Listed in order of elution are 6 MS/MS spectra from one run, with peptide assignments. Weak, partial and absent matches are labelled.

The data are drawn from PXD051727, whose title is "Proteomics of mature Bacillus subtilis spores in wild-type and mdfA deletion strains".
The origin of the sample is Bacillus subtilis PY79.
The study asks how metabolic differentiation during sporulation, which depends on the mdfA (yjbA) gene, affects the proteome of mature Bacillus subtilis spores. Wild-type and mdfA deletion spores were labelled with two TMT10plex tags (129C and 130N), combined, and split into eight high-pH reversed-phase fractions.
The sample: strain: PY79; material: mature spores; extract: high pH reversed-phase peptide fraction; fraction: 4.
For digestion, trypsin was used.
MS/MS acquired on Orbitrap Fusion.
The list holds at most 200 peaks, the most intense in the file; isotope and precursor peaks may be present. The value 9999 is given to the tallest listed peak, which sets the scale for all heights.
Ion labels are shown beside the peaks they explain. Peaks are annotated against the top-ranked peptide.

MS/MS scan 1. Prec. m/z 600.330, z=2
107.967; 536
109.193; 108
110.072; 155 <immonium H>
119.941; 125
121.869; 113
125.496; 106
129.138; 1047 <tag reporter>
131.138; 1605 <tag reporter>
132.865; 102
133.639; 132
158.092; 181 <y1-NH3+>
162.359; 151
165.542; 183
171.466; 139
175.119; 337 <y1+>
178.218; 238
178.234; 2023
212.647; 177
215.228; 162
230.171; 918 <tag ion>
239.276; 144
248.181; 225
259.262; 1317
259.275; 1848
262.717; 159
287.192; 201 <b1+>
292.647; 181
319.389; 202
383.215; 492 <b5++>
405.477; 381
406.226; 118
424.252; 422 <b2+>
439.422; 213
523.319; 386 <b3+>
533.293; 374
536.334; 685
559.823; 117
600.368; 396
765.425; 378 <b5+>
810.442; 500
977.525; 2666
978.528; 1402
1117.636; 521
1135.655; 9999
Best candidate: [TMT6plex]-GHVQNLM[Oxidation]R
Estimated probability: 0.75
Lower-ranked matches: nothing close

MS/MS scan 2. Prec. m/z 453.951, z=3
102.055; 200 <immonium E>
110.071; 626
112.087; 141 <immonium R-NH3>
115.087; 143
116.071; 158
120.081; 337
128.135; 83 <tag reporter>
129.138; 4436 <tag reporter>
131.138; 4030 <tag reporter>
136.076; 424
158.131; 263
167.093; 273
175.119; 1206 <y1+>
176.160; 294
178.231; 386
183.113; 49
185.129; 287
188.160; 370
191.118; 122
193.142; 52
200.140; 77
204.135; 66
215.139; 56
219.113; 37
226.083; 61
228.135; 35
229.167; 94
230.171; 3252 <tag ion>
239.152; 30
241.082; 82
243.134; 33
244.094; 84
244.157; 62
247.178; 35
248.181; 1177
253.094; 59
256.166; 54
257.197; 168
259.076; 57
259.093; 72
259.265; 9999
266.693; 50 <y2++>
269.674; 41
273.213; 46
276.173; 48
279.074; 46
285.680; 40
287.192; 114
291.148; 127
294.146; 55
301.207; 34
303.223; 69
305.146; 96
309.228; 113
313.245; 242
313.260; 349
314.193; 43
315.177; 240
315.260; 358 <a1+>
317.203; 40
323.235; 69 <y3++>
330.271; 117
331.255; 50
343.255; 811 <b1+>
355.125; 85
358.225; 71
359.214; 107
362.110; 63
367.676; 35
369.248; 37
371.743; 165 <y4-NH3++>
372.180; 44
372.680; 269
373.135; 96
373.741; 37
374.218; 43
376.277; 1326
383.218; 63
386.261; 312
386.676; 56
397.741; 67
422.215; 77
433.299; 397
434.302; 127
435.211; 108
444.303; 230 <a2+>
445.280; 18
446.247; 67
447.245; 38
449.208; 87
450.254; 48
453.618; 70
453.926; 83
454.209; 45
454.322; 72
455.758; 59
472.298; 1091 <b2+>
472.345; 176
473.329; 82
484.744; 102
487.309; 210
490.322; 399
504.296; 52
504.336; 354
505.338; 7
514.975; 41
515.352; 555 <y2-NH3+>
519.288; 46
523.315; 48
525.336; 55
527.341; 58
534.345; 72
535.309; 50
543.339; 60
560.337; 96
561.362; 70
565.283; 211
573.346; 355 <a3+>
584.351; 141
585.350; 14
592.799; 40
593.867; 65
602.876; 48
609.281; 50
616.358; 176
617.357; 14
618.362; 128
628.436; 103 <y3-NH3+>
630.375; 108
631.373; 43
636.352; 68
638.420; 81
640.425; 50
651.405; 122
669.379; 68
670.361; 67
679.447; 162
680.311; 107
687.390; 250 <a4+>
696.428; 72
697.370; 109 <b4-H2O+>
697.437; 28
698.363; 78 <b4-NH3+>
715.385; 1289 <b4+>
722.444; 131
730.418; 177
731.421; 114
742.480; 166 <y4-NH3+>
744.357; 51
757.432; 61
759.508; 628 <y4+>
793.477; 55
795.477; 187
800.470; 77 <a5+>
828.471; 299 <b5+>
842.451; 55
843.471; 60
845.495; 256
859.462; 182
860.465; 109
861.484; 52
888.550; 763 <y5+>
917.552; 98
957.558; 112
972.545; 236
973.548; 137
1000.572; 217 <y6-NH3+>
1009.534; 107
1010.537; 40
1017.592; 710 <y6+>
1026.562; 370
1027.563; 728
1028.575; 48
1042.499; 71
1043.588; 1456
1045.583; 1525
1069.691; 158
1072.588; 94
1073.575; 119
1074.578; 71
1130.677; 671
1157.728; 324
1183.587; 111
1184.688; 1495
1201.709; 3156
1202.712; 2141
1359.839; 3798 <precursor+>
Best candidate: [TMT6plex]-IEENIK[TMT6plex]R
Estimated probability: 0.95
Lower-ranked matches: nothing close

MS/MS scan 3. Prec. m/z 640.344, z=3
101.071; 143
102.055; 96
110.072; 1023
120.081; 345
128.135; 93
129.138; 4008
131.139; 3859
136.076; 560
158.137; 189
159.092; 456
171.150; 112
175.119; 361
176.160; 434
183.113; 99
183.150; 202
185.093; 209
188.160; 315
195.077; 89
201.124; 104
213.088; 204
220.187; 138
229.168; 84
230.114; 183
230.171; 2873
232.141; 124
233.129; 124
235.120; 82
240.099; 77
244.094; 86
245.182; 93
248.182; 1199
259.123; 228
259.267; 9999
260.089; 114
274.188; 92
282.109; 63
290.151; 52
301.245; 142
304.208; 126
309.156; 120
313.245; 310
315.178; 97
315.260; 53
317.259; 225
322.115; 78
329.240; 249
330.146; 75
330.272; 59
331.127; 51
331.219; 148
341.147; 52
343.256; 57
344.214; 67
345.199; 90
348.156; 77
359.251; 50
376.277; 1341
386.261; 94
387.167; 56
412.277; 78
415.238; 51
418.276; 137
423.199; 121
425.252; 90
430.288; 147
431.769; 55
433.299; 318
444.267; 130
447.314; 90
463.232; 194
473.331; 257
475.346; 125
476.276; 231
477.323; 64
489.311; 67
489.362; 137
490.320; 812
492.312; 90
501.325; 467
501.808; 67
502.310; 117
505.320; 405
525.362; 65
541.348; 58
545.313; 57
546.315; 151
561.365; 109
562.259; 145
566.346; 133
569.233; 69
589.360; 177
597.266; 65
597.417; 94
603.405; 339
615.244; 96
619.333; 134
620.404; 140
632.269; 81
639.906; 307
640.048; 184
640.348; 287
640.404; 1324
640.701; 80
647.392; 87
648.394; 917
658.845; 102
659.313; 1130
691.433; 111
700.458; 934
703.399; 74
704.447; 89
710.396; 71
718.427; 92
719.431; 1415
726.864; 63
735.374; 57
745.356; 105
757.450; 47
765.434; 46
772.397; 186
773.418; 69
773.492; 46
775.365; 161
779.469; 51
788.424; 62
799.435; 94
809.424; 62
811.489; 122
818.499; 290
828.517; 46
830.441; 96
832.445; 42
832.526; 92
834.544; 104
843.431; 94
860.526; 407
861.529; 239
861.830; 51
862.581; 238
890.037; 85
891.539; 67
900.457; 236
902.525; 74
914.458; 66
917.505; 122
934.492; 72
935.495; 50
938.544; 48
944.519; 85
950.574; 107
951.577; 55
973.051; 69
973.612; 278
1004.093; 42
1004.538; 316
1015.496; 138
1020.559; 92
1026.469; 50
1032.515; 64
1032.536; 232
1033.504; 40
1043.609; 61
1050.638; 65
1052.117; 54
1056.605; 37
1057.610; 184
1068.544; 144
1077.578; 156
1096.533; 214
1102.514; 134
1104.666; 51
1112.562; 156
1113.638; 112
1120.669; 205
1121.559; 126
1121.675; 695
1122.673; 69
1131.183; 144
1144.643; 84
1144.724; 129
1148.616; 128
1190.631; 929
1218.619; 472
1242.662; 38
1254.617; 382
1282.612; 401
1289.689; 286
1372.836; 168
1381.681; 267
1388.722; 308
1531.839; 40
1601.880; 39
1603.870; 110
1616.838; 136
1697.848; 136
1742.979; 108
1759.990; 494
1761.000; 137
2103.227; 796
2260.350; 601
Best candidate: unidentified
Seems to contain ions of: [TMT6plex]-TVAFAVSDGALPSNEGR (3+, m/z 640.67): y1+ 175.12, y2+ 232.14, b2+ 430.29, b3+ 501.33, y5+ 562.26, b4+ 648.39, y6+ 659.31, b5+ 719.43, y7+ 772.40, b6+ 818.50, y8+ 843.43, y9+ 900.46, b8+ 1020.56, b9+ 1077.58, y11+ 1102.51, b10+ 1148.62

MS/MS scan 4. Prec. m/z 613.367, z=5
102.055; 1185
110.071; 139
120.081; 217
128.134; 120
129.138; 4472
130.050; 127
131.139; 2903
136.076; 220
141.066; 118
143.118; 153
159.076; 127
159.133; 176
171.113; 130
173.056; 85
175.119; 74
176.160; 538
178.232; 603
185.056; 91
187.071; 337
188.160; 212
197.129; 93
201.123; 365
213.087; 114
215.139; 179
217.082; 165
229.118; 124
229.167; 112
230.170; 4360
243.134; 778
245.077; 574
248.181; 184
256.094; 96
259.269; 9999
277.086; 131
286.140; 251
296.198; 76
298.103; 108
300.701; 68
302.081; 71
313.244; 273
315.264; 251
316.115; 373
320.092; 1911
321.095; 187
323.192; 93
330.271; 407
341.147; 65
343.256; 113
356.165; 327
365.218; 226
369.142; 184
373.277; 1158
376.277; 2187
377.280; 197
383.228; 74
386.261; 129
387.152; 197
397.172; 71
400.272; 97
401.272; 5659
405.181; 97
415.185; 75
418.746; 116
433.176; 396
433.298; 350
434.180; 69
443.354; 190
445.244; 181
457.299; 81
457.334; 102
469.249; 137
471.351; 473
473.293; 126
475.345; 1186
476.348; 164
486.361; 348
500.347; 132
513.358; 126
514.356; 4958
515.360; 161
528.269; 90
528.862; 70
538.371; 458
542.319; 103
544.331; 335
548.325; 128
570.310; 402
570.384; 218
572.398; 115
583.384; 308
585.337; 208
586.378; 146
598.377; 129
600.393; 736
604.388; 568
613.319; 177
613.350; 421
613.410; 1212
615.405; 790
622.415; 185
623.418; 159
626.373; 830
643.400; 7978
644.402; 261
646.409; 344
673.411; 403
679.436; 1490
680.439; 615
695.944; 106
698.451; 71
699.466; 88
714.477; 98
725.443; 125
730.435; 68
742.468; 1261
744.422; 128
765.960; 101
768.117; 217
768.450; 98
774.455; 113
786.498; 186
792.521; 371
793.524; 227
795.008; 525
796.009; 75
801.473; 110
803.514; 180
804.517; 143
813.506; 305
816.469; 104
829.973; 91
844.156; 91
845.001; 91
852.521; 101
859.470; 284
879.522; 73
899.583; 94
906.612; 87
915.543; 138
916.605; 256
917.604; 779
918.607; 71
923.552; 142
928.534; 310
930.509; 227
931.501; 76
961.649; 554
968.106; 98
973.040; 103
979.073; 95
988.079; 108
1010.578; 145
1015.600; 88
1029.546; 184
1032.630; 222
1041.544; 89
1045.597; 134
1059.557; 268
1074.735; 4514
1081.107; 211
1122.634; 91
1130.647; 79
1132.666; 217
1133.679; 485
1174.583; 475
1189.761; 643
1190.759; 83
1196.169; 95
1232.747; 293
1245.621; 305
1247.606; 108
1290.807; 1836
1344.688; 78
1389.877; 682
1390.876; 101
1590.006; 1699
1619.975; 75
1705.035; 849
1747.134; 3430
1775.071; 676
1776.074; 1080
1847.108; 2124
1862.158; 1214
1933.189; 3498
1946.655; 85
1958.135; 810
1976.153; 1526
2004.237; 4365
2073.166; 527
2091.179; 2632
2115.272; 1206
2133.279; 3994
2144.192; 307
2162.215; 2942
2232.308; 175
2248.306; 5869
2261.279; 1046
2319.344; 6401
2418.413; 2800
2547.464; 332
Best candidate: unassigned

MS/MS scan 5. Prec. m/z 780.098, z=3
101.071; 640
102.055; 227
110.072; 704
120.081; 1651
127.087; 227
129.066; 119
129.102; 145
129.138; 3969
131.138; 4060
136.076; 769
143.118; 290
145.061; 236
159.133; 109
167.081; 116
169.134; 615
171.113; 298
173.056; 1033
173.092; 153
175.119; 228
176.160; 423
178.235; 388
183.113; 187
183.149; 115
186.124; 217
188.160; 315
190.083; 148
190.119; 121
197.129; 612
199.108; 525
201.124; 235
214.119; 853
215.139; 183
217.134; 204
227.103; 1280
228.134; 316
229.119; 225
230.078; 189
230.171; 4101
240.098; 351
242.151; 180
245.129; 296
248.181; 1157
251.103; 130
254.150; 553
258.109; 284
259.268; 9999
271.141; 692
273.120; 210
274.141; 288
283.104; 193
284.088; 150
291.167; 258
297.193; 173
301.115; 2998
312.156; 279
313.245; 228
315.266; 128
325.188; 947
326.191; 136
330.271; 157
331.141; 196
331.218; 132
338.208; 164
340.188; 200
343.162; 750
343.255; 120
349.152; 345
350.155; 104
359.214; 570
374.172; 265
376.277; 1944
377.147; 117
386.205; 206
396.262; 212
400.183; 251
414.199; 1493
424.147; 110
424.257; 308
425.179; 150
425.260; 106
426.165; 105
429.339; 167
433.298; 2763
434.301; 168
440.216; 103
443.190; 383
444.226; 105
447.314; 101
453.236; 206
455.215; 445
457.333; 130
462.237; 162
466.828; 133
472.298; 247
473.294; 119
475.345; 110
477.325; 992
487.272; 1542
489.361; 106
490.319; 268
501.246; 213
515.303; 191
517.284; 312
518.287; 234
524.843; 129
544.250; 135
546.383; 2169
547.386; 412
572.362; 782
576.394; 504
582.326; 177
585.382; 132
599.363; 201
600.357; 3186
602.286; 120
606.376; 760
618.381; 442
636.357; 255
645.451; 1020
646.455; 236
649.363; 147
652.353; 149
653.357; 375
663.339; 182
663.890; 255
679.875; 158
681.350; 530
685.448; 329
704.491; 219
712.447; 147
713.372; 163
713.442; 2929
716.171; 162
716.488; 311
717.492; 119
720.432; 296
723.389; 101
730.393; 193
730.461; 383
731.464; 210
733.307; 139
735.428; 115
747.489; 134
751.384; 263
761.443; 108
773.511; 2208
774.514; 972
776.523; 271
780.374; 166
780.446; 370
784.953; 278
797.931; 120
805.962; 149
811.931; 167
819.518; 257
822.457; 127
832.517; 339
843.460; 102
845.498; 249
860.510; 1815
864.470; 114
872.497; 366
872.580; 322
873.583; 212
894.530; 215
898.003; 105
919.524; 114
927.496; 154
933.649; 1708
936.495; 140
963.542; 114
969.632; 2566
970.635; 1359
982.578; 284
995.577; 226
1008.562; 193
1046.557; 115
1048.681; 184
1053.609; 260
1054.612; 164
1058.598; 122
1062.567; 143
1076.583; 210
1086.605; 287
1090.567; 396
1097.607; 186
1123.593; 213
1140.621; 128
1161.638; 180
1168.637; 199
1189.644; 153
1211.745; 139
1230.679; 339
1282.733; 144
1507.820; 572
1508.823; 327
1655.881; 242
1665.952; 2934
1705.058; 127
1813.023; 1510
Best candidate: no reliable match

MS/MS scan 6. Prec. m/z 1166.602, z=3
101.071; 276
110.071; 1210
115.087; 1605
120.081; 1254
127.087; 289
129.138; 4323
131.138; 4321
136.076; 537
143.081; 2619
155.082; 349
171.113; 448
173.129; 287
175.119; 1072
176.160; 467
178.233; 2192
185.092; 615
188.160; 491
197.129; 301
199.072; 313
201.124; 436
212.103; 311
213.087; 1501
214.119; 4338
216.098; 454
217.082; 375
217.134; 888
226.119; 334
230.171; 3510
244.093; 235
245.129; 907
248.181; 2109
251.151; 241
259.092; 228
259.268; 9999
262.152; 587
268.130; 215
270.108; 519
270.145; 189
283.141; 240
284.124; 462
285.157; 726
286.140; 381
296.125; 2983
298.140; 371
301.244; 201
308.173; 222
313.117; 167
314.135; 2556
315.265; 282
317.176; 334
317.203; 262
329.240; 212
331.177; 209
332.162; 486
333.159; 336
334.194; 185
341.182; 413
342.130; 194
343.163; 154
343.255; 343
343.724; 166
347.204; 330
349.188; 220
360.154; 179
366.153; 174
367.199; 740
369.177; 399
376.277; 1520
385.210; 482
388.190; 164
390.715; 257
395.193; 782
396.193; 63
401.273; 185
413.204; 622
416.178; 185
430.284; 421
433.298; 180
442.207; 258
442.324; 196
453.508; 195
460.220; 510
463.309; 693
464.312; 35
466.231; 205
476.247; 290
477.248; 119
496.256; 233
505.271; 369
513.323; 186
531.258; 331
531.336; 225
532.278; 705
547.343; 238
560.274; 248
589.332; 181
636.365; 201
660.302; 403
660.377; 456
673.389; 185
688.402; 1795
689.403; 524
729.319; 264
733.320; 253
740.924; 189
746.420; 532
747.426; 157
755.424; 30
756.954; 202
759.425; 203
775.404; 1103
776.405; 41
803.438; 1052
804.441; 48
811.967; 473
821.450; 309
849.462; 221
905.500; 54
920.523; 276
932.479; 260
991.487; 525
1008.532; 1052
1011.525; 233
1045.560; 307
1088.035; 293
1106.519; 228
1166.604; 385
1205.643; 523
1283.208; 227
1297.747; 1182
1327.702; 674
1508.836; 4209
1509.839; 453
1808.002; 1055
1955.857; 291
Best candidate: not identified